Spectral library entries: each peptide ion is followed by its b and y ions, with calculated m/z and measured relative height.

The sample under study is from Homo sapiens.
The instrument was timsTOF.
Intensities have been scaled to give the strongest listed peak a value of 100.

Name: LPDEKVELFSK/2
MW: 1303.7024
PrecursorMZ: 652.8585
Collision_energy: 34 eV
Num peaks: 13
326.171 69 b3
494.297 88 y4
583.309 97 b5
623.340 86 y5
682.377 100 b6
722.408 80 y6
811.420 79 b7
850.503 86 y7
924.504 88 b8
979.546 53 y8
1071.572 41 b9
1094.573 56 y9
1191.626 54 y10

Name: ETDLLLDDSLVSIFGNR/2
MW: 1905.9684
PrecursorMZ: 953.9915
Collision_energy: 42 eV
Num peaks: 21
346.124 10 b3
346.183 6 y3
459.209 55 b4
493.252 36 y4
572.293 58 b5
606.336 26 y5
685.377 56 b6
693.368 100 y6
792.436 21 y7
800.404 15 b7
905.520 35 y8
915.431 19 b8
992.552 21 y9
1002.463 9 b9
1107.579 34 y10
1115.547 7 b10
1214.615 9 b11
1222.606 27 y11
1301.647 8 b12
1335.690 46 y12
1448.774 23 y13

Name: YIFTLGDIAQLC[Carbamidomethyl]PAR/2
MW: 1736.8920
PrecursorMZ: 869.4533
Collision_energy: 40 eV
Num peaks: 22
277.155 40 b2
343.209 38 y3
424.223 28 b3
503.239 50 y4
525.271 81 b4
616.324 34 y5
638.355 24 b5
695.376 36 b6
744.382 37 y6
810.403 43 b7
815.419 23 y7
923.487 30 b8
928.503 21 y8
994.524 9 b9
1043.530 31 y9
1100.552 100 y10
1122.583 9 b10
1213.636 13 y11
1235.667 14 b11
1314.683 26 y12
1395.698 15 b12
1461.752 11 y13

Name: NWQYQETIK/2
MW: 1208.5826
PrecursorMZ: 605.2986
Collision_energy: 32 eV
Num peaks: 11
301.130 59 b2
361.245 79 y3
429.188 40 b3
490.287 35 y4
592.251 36 b4
618.346 31 y5
720.310 46 b5
781.409 100 y6
849.353 35 b6
909.468 67 y7
1095.547 24 y8

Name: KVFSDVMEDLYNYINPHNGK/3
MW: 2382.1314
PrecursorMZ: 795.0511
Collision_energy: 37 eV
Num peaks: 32
204.134 72 y2
228.171 53 b2
375.239 78 b3
390.212 31 y7 2+
462.271 41 b4
468.728 50 b8 2+
526.242 68 b9 2+
552.289 50 y5
577.298 20 b5
582.784 44 b10 2+
664.316 100 b11 2+
666.332 54 y6
676.366 45 b6
721.337 84 b12 2+
788.873 35 y13 2+
802.869 59 b13 2+
807.407 20 b7
854.393 40 y14 2+
859.411 35 b14 2+
936.450 47 b8
961.441 41 y16 2+
964.959 49 b16 2+
1033.488 22 b17 2+
1051.476 20 b9
1056.522 21 y9
1078.491 28 y18 2+
1090.510 72 b18 2+
1164.561 25 b10
1219.585 27 y10
1327.624 19 b11
1441.667 26 b12
1604.730 26 b13

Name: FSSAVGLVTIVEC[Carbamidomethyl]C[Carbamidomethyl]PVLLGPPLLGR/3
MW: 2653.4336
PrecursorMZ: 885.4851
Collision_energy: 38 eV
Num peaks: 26
232.140 60 y2
355.221 36 y7 2+
492.245 38 b5
555.361 64 y5
566.366 55 y11 2+
652.414 96 y6
662.351 37 b7
709.436 100 y7
726.397 45 y13 2+
761.419 44 b8
790.918 71 y14 2+
822.520 45 y8
840.452 40 y15 2+
862.467 61 b9
935.604 69 y9
947.518 90 y17 2+
975.551 38 b10
997.052 38 y18 2+
1034.672 22 y10
1074.619 80 b11
1131.639 37 y21 2+
1131.725 23 y11
1203.662 30 b12
1291.755 22 y12
1451.786 24 y13
1523.723 21 b14

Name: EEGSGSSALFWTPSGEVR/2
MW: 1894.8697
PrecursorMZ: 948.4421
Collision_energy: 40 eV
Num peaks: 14
274.187 44 y2
403.146 48 b4
460.251 19 y4
547.283 17 y5
644.336 100 y6
705.269 43 b8
745.384 22 y7
818.353 33 b9
931.463 39 y8
965.421 31 b10
1078.532 47 y9
1151.500 15 b11
1191.616 24 y10
1252.548 25 b12

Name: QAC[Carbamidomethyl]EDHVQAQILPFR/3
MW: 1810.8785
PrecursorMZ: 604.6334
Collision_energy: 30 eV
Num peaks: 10
419.240 89 y3
532.324 81 y4
645.408 100 y5
773.467 36 y6
806.899 91 y13 2+
840.331 53 b7
844.504 99 y7
968.389 84 b8
972.562 62 y8
1039.426 53 b9

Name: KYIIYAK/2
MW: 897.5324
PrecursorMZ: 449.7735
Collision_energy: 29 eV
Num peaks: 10
218.150 55 y2
292.166 43 b2
381.213 77 y3
405.250 13 b3
494.297 100 y4
518.334 54 b4
607.381 91 y5
681.397 19 b5
752.434 32 b6
770.445 90 y6

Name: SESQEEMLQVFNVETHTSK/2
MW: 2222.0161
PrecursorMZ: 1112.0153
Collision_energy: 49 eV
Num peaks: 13
335.193 66 y3
573.299 62 y5
690.258 59 b6
702.342 50 y6
801.410 66 y7
821.298 100 b7
915.453 46 y8
1062.441 40 b9
1062.521 31 y9
1161.590 58 y10
1289.648 44 y11
1402.733 26 y12
1650.732 53 b14